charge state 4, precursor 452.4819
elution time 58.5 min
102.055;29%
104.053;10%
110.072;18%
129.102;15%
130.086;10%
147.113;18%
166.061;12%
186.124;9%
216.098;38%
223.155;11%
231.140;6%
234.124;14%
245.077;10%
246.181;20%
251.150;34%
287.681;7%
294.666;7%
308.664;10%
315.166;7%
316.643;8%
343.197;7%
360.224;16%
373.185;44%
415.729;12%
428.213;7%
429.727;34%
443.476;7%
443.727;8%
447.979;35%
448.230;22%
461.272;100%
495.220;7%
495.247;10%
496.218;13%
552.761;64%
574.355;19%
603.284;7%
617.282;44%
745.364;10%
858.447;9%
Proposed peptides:
* LHIDHELMDELTNVK | 99%
PTMs: none
Elemental formula: C78H127N21O26S
Matched intensity: 87%
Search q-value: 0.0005
Protein match: Signal recognition particle protein (ffh, P37105)
Position in protein: 196-210
Measured neutral mass: 1805.898 Da
Order taken from the database: L1-H2, I3-H5
Matched peaks: {"461.272": "y4", "552.761": "b9++", "373.185": "b6++", "617.282": "b10++", "216.098": "internal-TN", "447.979": "parent-H2O++++", "429.727": "b7++", "251.150": "b2", "102.055": "imm. E", "448.230": "parent-NH3++++", "246.181": "y2", "574.355": "y5", "110.072": "imm. H", "147.113": "y1", "360.224": "y3", "129.102": "y1-H2O", "223.155": "a2", "130.086": "y1-NH3", "245.077": "internal-DE", "308.664": "b5++", "495.247": "b8++", "104.053": "imm. M", "745.364": "b6", "858.447": "b7", "495.220": "internal-IDHE", "343.197": "y3-NH3", "287.681": "y5++", "315.166": "internal-TNV", "231.140": "y4++"}

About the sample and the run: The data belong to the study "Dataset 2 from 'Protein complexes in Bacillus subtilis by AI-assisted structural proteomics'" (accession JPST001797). The sample was prepared from Bacillus subtilis subsp. subtilis str. 168. Sample conditions: strain: 168; material: cell debris (insoluble fraction); treatment: in-cell crosslinking with DSSO; fraction: SCX 14. Protein digestion was performed with trypsin. Instrument of acquisition: Q Exactive HF.